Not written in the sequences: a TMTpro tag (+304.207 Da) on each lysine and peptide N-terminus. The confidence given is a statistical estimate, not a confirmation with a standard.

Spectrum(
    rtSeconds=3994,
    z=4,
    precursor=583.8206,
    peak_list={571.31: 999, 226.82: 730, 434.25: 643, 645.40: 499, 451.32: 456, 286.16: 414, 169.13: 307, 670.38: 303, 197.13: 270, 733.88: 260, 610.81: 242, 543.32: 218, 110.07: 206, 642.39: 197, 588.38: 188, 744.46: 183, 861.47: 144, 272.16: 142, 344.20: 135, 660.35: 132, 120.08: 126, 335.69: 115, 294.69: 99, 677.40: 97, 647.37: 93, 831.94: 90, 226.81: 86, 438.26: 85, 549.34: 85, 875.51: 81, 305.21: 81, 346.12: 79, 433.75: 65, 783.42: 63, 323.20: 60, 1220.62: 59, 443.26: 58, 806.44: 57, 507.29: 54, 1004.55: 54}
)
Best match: Q(deam)HVPVFVTDEMVGHK (near certain)
Modified residues: deamidation on Q1 | Molecular formula: C93[13C]14H168N22[15N]4O29S | Theoretical neutral mass: 2331.2542 Da | Error: -0.4 ppm | Intensity explained: 83% | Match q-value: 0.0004 | Observed mass: 2331.253 Da | Order not shown by the fragments: T8-D9
Ion assignments:
571.31: b_2
434.25: b_1
645.40: y_3
451.32: y_1
286.16: b_2^2
169.13: VP-CO internal
670.38: b_3
197.13: VP internal
733.88: y_10^2
610.81: y_8^2
543.32: a_2
110.07: Imm-H
642.39: a_3
588.38: y_2
744.46: y_4
344.20: PVF internal
660.35: y_9^2
120.08: Imm-F
335.69: b_3^2
294.69: y_2^2
831.94: y_12^2
438.26: y_5^2
875.51: y_5
305.21: whole tag
346.12: TDE internal
433.75: b_5^2
783.42: y_11^2
323.20: y_3^2
1220.62: y_8
443.26: VPVF internal
507.29: b_6^2
1004.55: y_6

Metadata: Protease for the digest: trypsin. Instrument | Orbitrap Fusion Lumos.